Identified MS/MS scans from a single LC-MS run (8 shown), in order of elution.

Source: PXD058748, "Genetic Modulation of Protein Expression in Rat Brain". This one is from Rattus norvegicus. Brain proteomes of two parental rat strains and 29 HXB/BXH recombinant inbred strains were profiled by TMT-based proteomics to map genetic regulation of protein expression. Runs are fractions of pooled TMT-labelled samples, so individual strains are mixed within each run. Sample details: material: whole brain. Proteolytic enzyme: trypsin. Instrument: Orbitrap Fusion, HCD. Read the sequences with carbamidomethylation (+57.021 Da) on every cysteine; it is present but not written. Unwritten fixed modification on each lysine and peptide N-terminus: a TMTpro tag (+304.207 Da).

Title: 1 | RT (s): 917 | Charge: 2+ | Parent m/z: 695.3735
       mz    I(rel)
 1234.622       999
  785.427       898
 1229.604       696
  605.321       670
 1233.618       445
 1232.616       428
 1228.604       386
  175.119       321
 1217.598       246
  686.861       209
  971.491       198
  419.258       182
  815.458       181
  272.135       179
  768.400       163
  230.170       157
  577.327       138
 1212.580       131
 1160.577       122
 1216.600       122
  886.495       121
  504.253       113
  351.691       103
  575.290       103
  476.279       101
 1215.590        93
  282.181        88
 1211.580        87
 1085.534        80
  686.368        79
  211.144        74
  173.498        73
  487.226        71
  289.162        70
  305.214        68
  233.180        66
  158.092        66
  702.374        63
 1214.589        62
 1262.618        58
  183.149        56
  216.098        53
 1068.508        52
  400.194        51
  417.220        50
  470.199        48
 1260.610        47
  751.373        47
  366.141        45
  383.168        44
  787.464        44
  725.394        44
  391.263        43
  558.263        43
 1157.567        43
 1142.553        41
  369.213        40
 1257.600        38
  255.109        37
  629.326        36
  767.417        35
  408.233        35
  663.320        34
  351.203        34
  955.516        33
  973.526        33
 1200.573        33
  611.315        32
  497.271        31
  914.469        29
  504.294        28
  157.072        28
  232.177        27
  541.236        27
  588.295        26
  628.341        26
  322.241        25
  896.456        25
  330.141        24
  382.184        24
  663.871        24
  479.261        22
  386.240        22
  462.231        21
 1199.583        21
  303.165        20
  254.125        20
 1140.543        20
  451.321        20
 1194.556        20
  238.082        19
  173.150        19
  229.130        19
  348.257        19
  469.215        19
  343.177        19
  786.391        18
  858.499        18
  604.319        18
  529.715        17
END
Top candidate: NGEPLASQNR (confidence 99%)
Bond coverage: 9 of 9
Source protein: Contactin-2 (Cntn2, P22063)
Location: 365-374
Taxon: Rattus norvegicus
Order not fixed by the main ion series: none
Fragment assignments:
y1-NH3	158.092
y1	175.119
int. PL-CO	183.149
int. PL	211.144
int. SQ	216.098
y2-NH3	272.135
int. PLA	282.181
y2	289.162
tag ion	305.214
int. SQN	330.141
int. PLAS	369.213
a1	391.263
y3-NH3	400.194
y3	417.220
b1	419.258
b2	476.279
y4-NH3	487.226
int. PLASQ	497.271
y4	504.253
y5-NH3	558.263
y5	575.290
a3	577.327
b3-NH3	588.295
b3	605.321
int. PLASQN	611.315
precursor-H2O^2	686.368
precursor-NH3^2	686.861
b4	702.374
y7-H2O	767.417
y7-NH3	768.400
y7	785.427
a5	787.464
b5	815.458
a6	858.499
b6	886.495
y8-H2O	896.456
y8	914.469
b7-H2O	955.516
y9	971.491
b7	973.526

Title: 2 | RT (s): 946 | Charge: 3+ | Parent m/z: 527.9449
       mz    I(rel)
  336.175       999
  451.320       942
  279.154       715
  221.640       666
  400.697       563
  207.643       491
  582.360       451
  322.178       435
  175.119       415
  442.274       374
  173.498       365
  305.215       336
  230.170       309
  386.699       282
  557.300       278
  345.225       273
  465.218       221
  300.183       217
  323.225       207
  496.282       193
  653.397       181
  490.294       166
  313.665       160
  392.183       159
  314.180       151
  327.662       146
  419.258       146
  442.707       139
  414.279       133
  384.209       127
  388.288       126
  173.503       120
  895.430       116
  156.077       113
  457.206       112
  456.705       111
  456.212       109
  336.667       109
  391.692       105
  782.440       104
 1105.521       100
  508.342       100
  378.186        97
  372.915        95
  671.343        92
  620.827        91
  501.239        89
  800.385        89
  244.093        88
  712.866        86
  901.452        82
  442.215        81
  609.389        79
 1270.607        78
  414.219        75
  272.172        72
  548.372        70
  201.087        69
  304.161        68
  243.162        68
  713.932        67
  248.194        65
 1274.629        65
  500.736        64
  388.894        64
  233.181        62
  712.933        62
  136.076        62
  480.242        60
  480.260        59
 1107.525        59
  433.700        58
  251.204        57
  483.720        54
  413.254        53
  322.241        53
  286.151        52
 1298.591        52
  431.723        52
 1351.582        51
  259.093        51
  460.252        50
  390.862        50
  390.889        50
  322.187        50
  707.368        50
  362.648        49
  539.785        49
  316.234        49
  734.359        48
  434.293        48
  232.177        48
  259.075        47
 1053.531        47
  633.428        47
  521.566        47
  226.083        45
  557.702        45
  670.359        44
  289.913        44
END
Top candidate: HDNEEAMK (confidence 99%)
Bond coverage: 7 of 7
Source protein: 6-phosphofructo-2-kinase/fructose-2,6-bisphosphatase 2 (Pfkfb2, Q9JJH5)
Location: 96-103
Taxon: Rattus norvegicus
Order not fixed by the main ion series: none
Fragment assignments:
int. EA	201.087
b1^2	221.640
int. NE-H2O	226.083
int. NE	244.093
int. EE	259.093
b2^2	279.154
tag ion	305.215
b3-NH3^2	327.662
b3^2	336.175
b4-H2O^2	391.692
b4-NH3^2	392.183
b4^2	400.697
a1	414.279
y1-NH3	434.293
b1	442.274
y1	451.320
b5-H2O^2	456.212
b5-NH3^2	456.705
b5-NH3^2 13C	457.206
b5^2	465.218
b6^2	500.736
b2	557.300
y2	582.360
y3	653.397
b3	671.343
y4	782.440
b4	800.385

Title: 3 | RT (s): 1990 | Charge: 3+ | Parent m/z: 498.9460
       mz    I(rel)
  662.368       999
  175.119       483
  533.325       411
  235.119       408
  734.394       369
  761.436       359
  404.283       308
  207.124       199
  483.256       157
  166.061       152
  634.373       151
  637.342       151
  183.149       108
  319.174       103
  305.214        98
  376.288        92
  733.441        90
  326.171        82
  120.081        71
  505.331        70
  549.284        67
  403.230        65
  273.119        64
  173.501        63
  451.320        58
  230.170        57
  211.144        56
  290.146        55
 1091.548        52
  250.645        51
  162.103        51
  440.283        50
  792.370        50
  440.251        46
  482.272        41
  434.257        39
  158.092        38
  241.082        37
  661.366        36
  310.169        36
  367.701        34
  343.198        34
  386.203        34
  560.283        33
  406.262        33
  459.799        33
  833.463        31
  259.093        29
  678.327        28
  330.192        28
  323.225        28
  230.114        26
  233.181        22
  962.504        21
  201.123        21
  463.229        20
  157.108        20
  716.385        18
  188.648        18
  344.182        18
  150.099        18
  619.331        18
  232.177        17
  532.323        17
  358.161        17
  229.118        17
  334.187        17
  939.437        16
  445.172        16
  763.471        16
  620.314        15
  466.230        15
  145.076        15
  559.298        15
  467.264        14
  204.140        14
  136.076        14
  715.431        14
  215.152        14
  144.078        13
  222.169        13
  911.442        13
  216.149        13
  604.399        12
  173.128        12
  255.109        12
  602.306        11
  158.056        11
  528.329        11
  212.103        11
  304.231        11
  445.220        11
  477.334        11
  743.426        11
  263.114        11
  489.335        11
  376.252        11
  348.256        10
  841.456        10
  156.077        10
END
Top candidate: VEEVPHPLDR (confidence 99%)
Bond coverage: 9 of 9
Source protein: Poly [ADP-ribose] polymerase (Parp3, A0A8I5ZLL0)
Location: 301-310
Taxon: Rattus norvegicus
Order not fixed by the main ion series: none
Fragment assignments:
y1-H2O	157.108
y1-NH3	158.092
y1	175.119
int. PL-CO	183.149
int. EV-CO	201.123
int. PH-CO	207.124
int. PL	211.144
int. EV	229.118
int. PH	235.119
int. EE-H2O	241.082
y4^2	250.645
int. EE	259.093
y2-NH3	273.119
y2	290.146
tag ion	305.214
y5-H2O^2	310.169
y5^2	319.174
int. EVP	326.171
int. VPH	334.187
int. EEV	358.161
y6^2	367.701
a1	376.288
y3-NH3	386.203
y3	403.230
b1	404.283
int. EVPH	463.229
y4-H2O	482.272
y4-NH3	483.256
a2	505.331
b2	533.325
int. PHPLD	560.283
y5-H2O	619.331
y5-NH3	620.314
a3	634.373
y5	637.342
b3	662.368
y6-H2O	716.385
a4	733.441
y6	734.394
b4-H2O	743.426
b4	761.436
y7	833.463
y8	962.504
y9	1091.548

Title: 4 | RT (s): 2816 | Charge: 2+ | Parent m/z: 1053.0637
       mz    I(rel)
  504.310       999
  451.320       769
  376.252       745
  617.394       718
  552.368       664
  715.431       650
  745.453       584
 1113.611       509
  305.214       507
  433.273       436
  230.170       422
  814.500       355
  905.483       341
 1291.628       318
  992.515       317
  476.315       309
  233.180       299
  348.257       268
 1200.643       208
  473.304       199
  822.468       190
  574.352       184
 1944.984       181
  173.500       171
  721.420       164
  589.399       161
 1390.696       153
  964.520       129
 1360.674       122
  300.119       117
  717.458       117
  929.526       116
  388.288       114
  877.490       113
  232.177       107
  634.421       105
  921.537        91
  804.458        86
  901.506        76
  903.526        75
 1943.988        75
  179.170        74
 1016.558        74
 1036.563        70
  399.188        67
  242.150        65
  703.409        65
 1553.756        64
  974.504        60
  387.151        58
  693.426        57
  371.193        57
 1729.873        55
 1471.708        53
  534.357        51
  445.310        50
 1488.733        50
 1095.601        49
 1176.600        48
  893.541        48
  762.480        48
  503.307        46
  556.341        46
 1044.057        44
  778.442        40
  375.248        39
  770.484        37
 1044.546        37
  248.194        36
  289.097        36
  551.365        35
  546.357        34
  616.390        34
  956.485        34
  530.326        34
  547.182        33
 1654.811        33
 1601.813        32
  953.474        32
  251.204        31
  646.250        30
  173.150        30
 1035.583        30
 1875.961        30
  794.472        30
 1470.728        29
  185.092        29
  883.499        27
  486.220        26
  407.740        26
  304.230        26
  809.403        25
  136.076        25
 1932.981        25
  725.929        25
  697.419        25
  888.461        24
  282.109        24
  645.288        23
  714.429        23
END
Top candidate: AGALQCSPSDVYTK (confidence 99%)
Bond coverage: 13 of 13
Order not fixed by the main ion series: none
Fragment assignments:
imm. Y	136.076
int. SP	185.092
int. LQ	242.150
int. PSD-H2O	282.109
int. QC	289.097
int. PSD	300.119
tag ion	305.214
a1	348.257
b1	376.252
int. SPSD	387.151
int. PSDV	399.188
b2	433.273
y1	451.320
a3	476.315
b3	504.310
y2-H2O	534.357
y2	552.368
a4	589.399
b4	617.394
y3-H2O	697.419
y3	715.431
a5	717.458
b5	745.453
y4	814.500
a6	877.490
b6-NH3	888.461
b6	905.483
y5	929.526
a7	964.520
b7-H2O	974.504
b7	992.515
y6	1016.558
precursor-H2O^2	1044.057
precursor-NH3^2	1044.546
y7-H2O	1095.601
y7	1113.611
b9	1176.600
y8	1200.643
b10	1291.628
y9	1360.674
b11	1390.696
y10-H2O	1470.728
y10-NH3	1471.708
y10	1488.733
b12	1553.756
y11	1601.813
b13	1654.811
y13	1729.873

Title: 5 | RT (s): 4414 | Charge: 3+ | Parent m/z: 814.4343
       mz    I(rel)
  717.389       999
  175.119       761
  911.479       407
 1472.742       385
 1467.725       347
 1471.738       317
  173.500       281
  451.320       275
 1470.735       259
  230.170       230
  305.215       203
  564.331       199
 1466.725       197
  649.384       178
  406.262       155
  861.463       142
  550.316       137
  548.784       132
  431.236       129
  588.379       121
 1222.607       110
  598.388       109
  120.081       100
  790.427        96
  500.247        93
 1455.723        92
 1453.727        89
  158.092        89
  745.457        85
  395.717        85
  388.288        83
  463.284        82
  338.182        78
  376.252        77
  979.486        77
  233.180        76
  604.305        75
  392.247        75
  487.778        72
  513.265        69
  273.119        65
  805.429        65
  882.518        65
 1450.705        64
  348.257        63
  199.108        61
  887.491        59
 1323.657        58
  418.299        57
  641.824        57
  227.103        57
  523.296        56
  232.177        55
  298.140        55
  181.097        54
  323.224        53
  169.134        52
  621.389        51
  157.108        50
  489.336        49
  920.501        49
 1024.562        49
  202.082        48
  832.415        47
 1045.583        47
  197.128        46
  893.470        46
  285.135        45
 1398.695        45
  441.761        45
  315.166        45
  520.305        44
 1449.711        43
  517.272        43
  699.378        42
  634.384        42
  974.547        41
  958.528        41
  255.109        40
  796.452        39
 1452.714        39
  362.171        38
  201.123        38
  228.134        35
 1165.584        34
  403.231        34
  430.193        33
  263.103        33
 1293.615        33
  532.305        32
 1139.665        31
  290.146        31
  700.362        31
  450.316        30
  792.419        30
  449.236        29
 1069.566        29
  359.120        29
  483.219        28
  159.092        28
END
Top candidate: SATPEALAFVQAM(ox)TDHK (confidence 90%)
Bond coverage: 9 of 16
Source protein: Choline O-acetyltransferase (Chat, P32738)
Location: 464-480
Taxon: Rattus norvegicus
Order not fixed by the main ion series: P4-E5, F9-D15
Fragment assignments:
imm. F	120.081
tag ion	305.215
b1	392.247
y1	451.320
b2	463.284
b3	564.331
y2	588.379
b5	790.427
b6	861.463
y5-CH4SO	887.491
y6-CH4SO	958.528
b7	974.547
b8	1045.583

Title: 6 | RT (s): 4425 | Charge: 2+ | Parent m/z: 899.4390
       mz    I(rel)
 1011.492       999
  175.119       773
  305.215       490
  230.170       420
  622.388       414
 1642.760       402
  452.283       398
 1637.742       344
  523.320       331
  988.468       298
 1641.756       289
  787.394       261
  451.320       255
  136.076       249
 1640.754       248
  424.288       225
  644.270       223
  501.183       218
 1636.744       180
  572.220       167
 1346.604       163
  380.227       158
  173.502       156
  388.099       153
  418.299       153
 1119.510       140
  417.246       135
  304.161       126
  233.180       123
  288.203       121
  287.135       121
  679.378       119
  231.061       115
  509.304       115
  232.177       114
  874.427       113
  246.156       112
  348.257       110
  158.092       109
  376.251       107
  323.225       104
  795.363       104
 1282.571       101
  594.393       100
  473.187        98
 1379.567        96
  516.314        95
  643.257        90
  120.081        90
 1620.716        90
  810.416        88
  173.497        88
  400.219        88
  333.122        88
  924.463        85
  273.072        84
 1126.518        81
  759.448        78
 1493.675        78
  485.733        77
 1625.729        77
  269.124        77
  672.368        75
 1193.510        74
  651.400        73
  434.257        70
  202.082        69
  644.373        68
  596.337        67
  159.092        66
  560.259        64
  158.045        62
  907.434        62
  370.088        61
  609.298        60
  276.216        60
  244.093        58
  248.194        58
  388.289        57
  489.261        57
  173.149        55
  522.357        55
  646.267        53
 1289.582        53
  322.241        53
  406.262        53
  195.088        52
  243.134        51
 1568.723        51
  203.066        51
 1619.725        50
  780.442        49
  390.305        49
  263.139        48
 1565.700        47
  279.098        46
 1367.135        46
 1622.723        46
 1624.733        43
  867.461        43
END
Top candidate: FGYDSNMYVLER (confidence 99%)
Bond coverage: 11 of 11
Source protein: Centrosomal protein 170B (Cep170b, D4A1G8)
Location: 89-100
Taxon: Rattus norvegicus
Order not fixed by the main ion series: none
Fragment assignments:
imm. F	120.081
imm. Y	136.076
y1-NH3	158.092
y1	175.119
y2-NH3	287.135
y2	304.161
tag ion	305.215
int. SNM	333.122
y3-NH3	400.219
y3	417.246
a1	424.288
b1	452.283
b2	509.304
y4	516.314
a3	644.373
b3	672.368
y5	679.378
b4	787.394
y6	810.416
b5	874.427
y7-NH3	907.434
y7	924.463
b6	988.468
y8	1011.492
b7	1119.510
y9	1126.518
b8	1282.571
y10	1289.582
y11	1346.604

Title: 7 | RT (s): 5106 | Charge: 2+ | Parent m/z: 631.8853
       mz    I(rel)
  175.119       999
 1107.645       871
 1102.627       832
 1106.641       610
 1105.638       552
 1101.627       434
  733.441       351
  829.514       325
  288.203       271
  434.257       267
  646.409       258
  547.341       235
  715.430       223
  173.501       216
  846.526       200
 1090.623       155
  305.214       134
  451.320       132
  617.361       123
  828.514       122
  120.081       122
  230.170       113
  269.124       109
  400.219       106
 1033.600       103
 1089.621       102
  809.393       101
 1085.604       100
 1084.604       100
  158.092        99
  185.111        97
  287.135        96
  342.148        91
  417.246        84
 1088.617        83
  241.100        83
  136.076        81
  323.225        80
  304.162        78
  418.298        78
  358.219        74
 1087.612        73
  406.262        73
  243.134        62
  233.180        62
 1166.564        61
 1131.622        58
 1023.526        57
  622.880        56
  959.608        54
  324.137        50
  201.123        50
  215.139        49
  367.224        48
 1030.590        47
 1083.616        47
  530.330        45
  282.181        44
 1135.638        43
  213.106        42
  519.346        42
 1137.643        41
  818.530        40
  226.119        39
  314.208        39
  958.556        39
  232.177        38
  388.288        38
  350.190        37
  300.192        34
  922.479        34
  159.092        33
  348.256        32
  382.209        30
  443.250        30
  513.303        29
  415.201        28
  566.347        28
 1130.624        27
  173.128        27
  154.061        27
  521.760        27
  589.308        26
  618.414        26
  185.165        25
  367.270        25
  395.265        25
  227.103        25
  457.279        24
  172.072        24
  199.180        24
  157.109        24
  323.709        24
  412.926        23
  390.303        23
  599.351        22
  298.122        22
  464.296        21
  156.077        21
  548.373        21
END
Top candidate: ELVSLLER (confidence 99%)
Bond coverage: 7 of 7
Order not fixed by the main ion series: none
Fragment assignments:
y1-H2O	157.109
y1-NH3	158.092
y1	175.119
int. LVS-H2O	282.181
y2-NH3	287.135
int. LVS	300.192
y2	304.162
tag ion	305.214
int. SLL	314.208
y3-NH3	400.219
a1	406.262
y3	417.246
b1	434.257
int. SLLE	443.250
y4-NH3	513.303
a2	519.346
y4	530.330
b2	547.341
y5-H2O	599.351
y5	617.361
a3	618.414
precursor-H2O^2	622.880
b3	646.409
b4-H2O	715.430
b4	733.441
a5	818.530
b5-H2O	828.514
y7	829.514
b5	846.526
b6	959.608

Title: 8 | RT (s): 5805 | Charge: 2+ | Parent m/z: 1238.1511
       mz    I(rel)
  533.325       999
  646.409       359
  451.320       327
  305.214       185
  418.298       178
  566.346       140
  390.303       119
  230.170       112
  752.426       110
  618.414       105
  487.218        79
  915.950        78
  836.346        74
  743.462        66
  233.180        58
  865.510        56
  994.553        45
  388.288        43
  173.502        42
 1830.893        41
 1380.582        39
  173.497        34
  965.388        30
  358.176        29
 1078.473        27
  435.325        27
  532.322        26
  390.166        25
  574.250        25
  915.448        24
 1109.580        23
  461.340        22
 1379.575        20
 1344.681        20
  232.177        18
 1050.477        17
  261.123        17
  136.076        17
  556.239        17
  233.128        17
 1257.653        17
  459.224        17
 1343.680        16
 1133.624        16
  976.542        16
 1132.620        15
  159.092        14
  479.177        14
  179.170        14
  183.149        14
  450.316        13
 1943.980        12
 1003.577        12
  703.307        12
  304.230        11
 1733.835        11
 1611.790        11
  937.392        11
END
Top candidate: LDLPPYESFDELWDK (confidence 99%)
Bond coverage: 12 of 14
Order not fixed by the main ion series: P5-Y6, S8-F9
Fragment assignments:
imm. Y	136.076
imm. W	159.092
int. PY-CO	233.128
int. PY	261.123
tag ion	305.214
int. PPY	358.176
int. PYE	390.166
a1	390.303
b1	418.298
y1	451.320
int. ESFD	479.177
int. PPYE	487.218
b2	533.325
y2	566.346
int. PPYES	574.250
a3	618.414
b3	646.409
b4	743.462
y3	752.426
y4	865.510
y12^2	915.448
y5-H2O	976.542
y5	994.553
b6	1003.577
y6	1109.580
b7	1132.620
b7 13C	1133.624
y8	1343.680
y8 13C	1344.681